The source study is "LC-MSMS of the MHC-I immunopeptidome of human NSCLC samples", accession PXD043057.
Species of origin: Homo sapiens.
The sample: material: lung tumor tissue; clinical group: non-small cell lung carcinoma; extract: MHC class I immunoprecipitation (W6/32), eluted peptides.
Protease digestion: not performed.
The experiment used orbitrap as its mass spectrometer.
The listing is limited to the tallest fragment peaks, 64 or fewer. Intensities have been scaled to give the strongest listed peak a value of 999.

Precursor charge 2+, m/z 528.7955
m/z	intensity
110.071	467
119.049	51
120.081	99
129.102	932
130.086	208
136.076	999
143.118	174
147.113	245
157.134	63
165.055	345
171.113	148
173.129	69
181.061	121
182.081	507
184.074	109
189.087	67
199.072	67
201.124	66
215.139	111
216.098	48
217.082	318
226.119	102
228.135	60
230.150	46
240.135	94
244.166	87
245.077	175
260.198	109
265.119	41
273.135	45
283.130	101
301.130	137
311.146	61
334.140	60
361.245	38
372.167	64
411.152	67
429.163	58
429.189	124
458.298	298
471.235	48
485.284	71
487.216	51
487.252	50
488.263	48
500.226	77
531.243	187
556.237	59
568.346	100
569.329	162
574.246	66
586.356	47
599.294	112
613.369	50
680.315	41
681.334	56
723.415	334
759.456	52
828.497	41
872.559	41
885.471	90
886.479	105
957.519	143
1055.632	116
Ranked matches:
#1 VAYHQPTLK [confident]
Mods: none
Elemental formula: C49H77N13O13
Monoisotopic mass: 1055.5764 Da
Mass error: +0.1 ppm
Bonds covered: 8 of 8
Protein match: Transient receptor potential cation channel subfamily V member 2 (TRPV2, Q9Y5S1)
Protein's organism: Homo sapiens
Measured neutral mass: 1055.576 Da
Residues whose order the peaks leave open: none
Peak assignments:
- 110.071: imm H
- 129.102: y_1-H2O
- 130.086: y_1-NH3
- 136.076: imm Y
- 143.118: a_2
- 147.113: y_1
- 171.113: b_2
- 215.139: internal TL
- 226.119: internal QP
- 260.198: y_2
- 273.135: internal YH-CO
- 301.130: internal YH
- 361.245: y_3
- 372.167: internal AYH
- 429.189: internal YHQ
- 458.298: y_4
- 471.235: b_4
- 500.226: internal AYHQ
- 568.346: y_5-H2O
- 569.329: y_5-NH3
- 586.356: y_5
- 599.294: b_5
- 723.415: y_6
- 886.479: y_7
- 957.519: y_8